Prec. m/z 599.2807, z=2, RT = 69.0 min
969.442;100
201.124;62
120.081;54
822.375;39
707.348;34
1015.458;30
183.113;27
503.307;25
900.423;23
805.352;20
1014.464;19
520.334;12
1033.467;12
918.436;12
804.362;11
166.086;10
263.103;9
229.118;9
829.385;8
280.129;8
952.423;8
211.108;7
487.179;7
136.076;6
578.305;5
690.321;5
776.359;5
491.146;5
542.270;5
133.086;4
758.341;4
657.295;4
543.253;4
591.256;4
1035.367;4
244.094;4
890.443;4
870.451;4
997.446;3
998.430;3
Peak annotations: 969.442 y8; 201.124 a2; 120.081 immonium F; 822.375 y7; 707.348 y6; 900.423 b8-H2O; 805.352 y7-NH3; 1014.464 b9-H2O; 918.436 b8; 804.362 y7-H2O; 166.086 y1; 263.103 y2-NH3; 229.118 b2; 829.385 b7-H2O; 280.129 y2; 952.423 y8-NH3; 211.108 b2-H2O; 578.305 y5; 690.321 y6-NH3; 776.359 b6; 758.341 b6-H2O; 890.443 a8
Leading candidate: EVFDERAANF, 0.99
Modified residues: none
Chemical formula: C53H76N14O18
Theoretical neutral mass: 1196.5462 Da
Explained intensity: 74%
Backbone bonds with an ion: 7 of 9
Protein match: Vinculin (VCL, P18206)
Location: 624-633
Organism: Homo sapiens
Observed mass: 1196.547 Da

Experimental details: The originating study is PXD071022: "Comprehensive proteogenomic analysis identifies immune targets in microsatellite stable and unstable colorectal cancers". Taxonomy: Homo sapiens. Sample details: material: primary tumor tissue (large intestine); clinical group: colorectal adenocarcinoma; extract: HLA class I peptides (W6/32 immunoprecipitation). Measurement was carried out with no protease digestion. Spectrometer: Orbitrap Ascend.